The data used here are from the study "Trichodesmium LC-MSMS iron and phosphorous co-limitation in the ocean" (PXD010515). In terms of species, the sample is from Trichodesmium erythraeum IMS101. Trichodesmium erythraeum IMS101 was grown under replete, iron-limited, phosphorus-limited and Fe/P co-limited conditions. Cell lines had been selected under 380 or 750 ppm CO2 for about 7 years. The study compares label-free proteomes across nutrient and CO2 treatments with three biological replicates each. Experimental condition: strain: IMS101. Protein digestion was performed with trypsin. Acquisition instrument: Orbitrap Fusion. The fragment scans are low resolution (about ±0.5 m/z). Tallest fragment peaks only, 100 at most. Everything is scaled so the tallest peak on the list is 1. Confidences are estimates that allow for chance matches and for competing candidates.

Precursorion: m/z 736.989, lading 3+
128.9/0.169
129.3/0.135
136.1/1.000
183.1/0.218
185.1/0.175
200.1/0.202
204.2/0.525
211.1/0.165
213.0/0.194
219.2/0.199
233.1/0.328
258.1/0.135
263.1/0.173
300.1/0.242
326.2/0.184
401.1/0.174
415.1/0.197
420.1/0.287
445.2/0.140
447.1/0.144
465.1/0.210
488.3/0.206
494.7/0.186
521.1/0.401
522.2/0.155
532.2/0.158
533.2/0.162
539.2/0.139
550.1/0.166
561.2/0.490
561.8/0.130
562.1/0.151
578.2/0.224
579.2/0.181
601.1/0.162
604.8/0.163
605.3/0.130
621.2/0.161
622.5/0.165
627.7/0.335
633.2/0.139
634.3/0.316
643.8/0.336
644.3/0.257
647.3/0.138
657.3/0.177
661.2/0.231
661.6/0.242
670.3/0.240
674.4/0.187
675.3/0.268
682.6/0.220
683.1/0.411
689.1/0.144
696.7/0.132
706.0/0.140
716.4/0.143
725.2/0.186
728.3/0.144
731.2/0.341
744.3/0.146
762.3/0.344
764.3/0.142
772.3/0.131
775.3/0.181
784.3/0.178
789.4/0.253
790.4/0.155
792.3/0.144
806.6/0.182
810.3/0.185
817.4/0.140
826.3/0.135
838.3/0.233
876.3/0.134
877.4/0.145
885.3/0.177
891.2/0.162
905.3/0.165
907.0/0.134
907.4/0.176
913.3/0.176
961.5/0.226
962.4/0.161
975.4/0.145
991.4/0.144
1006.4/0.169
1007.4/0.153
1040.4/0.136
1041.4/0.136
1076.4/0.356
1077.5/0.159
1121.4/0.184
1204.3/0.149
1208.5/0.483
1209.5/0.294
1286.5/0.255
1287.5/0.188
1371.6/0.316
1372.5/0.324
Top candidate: YPDSDM[Oxidation]IYSDEDKLTSEGK
Probability correct: 99%
Chemical formula: C93H141N21O39S | Theoretical neutral mass: 2207.9416 Da | Protein: Glycosyl transferase, family 2 (Tery_2707, Q111C8) | Protein positions: 937-955 | Taxon: Trichodesmium erythraeum | Observed mass: 2207.945 Da
Fragment matches:
m/z 136.1: immonium Y
m/z 204.2: y2
m/z 561.2: y10(2+)
m/z 1208.5: y11
m/z 521.1: y5
m/z 762.3: y7
m/z 731.2: prec-H2O(3+)
m/z 233.1: a2
m/z 1372.5: y12+i
m/z 634.3: y6
m/z 1371.6: y12
m/z 1209.5: y11+i
m/z 420.1: y4
m/z 838.3: b7
m/z 578.2: b5
m/z 725.2: b6
m/z 810.3: a7
m/z 1121.4: y10
m/z 1006.4: y9
m/z 550.1: a5
m/z 604.8: y11(2+)
m/z 522.2: y5+i
m/z 975.4: y17(2+)
m/z 877.4: y8